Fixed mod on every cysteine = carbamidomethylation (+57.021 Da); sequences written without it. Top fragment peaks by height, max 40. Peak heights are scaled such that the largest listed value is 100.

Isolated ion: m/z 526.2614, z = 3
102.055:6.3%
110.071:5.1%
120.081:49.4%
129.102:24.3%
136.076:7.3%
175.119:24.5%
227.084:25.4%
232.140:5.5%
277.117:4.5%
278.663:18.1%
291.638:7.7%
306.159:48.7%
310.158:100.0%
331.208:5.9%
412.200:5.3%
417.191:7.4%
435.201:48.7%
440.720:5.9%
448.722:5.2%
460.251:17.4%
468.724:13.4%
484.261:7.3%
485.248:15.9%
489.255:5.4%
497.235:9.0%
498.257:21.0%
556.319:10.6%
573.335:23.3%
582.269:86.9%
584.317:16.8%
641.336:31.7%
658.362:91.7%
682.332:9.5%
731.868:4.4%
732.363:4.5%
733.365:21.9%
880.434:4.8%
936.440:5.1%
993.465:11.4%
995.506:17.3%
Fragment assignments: y1 +R = 175.12, y2 +M = 306.16, y3 +E = 435.20, y4 +F = 582.27, y4 2+ = 291.64, y5 +K[Biotin] = 936.44, y5 2+ = 468.72, y6 +G = 993.47, y6 2+ = 497.24, y9 2+ +RDV = 682.33, y10 2+ +V = 731.87, b5 = 485.25, b6 +V = 584.32, b7 +G = 641.34, b8 +K[Biotin] = 995.51, b8 2+ = 498.26, y3-H2O = 417.19, b8-H2O 2+ = 489.26, a6 = 556.32, int(FE) = 277.12, int(GK[Biotin]) = 412.20, immonium E = 102.06, immonium F = 120.08, y10 2+ iso1 = 732.36
Sequences that fit:
* GGVRDVGK[Biotin]FEMR (90%)
Modifications: biotinylation on K8; Formula: C67H109N21O19S2; Precursor mass error: -1.7 ppm; Explained intensity: 56%; Bonds covered: 9 of 11; Order not shown by the fragments: R4-D5

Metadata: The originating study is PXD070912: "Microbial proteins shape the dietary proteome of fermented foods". Conditions of this sample: material: tempeh; extract: SDS lysate, S-Trap tryptic peptides. The protease used was trypsin. Spectra were acquired by HCD fragmentation; the instrument was Orbitrap Exploris 480.